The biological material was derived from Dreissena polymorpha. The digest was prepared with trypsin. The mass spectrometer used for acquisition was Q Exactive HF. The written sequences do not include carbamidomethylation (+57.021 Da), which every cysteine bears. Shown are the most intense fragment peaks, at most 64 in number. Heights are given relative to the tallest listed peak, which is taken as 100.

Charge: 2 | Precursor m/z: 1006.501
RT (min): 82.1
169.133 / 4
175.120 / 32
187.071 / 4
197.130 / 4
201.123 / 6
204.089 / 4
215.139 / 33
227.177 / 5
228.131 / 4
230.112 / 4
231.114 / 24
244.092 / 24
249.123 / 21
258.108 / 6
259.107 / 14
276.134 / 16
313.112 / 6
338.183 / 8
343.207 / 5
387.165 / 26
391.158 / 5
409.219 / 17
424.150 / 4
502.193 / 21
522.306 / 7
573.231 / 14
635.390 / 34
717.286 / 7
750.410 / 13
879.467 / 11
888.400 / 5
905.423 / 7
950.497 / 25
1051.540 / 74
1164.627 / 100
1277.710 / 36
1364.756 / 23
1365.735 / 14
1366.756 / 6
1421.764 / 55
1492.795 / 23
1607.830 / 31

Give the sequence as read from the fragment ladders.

Precursor m/z 1006.501, charge 2+, neutral mass 2010.987 Da.

Starting from water plus a proton (19.018), the y series reads from the C-terminus:
y1 175.120: +156.102 = R
y2 338.183: +163.063 = Y
y3 409.219: +71.036 = A
y4 522.306: +113.087 = L/I
y5 635.390: +113.084 = L/I
y6 750.410: +115.020 = D
y7 879.467: +129.057 = E
y8 950.497: +71.030 = A
y9 1051.540: +101.043 = T
y10 1164.627: +113.087 = L/I
y11 1277.710: +113.083 = L/I
y12 1364.756: +87.046 = S
y13 1421.764: +57.008 = G
y14 1492.795: +71.031 = A
y15 1607.830: +115.035 = D
Remaining mass between the last y ion and MH+: 404.16 = an unassigned stretch

The steps fix <404.16>DAGSLLTAEDLLAYR, where a mass stands for residues that they leave open. Any L could be I.

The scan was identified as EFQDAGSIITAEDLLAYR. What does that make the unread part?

EFQ weighs 404.170, for the gap of 404.16.
The whole peptide comes to 2010.990 Da, against 2010.987 measured.

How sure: 99%
Interpreted peaks:
175.12  y1
338.18  y2
409.22  y3
522.31  y4
635.39  y5
750.41  y6
879.47  y7
950.50  y8
1051.54  y9
1164.63  y10
1277.71  y11
1364.76  y12
1421.76  y13
1492.80  y14
1607.83  y15
259.11  b2-H2O
387.17  b3-H2O
502.19  b4-H2O
573.23  b5-H2O
717.29  b7-H2O
249.12  a2
187.07  internal DA
197.13  internal IT-H2O
201.12  internal SI
215.14  internal IT
227.18  internal II
244.09  internal QD
276.13  internal FQ